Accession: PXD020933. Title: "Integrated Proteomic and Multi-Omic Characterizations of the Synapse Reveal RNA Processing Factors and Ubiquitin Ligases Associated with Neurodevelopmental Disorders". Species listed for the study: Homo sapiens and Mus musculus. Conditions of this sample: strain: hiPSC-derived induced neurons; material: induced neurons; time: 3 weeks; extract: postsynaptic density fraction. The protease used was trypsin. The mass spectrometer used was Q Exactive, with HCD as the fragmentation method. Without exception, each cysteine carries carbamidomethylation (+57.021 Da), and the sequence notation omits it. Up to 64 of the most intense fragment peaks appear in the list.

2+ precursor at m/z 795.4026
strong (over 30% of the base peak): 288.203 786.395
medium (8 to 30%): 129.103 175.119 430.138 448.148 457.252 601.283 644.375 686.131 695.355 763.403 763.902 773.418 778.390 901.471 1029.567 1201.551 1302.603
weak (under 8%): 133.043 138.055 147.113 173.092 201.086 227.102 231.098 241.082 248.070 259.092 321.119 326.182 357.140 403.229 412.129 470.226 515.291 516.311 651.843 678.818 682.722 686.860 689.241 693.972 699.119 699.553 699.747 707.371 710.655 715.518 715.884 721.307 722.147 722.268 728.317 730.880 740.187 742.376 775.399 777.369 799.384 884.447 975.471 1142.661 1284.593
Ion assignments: y1 +R = 175.119, y2 +I = 288.203, y3 +D = 403.229, y4 +I = 516.311, y5 +Q = 644.375, y6 +E = 773.418, y7 +Q = 901.471, y8 +K = 1029.567, y8²⁺ = 515.291, y9 +I = 1142.661, y10²⁺ +C = 651.843, y11²⁺ +S = 695.355, y12²⁺ +A = 730.880, b2 +EA = 201.086, b4 +SC = 448.148, b11 = 1302.603, y7-NH3 = 884.447, y11-NH3²⁺ = 686.860, b4-H2O = 430.138, b7-H2O = 799.384, b11-H2O = 1284.593, a2 = 173.092, p-H2O²⁺ = 786.395, int. SC = 248.070, C(cam) immonium = 133.043
Ranking: {"EASCIKQEQIDIR": 0.99}
Modified residues: only the fixed ones; Share of listed intensity explained: 57%; Backbone bonds with an ion: 12 of 12; Precursor neutral mass: 1588.791 Da; Order not fixed by the main ion series: none